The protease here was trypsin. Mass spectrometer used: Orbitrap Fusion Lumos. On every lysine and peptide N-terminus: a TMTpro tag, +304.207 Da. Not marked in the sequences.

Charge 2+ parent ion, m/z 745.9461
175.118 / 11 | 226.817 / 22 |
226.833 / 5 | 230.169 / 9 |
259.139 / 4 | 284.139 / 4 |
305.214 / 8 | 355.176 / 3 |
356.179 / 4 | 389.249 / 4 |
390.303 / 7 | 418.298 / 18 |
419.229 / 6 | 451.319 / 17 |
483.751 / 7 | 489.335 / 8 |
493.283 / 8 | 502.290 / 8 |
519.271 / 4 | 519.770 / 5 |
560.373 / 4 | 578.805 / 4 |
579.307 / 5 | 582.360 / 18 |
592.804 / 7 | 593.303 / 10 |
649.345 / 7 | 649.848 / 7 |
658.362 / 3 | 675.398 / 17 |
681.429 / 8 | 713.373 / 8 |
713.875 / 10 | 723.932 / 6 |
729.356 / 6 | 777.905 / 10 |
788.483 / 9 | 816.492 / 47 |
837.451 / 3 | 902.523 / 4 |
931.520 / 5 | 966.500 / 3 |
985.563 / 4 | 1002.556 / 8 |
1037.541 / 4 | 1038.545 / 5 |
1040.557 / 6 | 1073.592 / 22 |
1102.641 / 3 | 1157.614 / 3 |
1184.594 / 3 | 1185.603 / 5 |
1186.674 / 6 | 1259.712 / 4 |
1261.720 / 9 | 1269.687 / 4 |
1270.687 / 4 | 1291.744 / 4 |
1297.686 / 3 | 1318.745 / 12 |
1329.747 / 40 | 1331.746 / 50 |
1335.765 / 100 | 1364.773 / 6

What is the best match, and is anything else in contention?
LAADLNTVLTR
Chance of being right: 99%

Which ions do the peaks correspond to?
175.118	y1
259.139	y2-NH3
305.214	cleaved tag
389.249	y3
390.303	a1
418.298	b1
489.335	b2
560.373	b3
675.398	b4
788.483	b5
816.492	y7
902.523	b6
931.520	y8
985.563	b7-H2O
1002.556	y9
1073.592	y10
1102.641	b8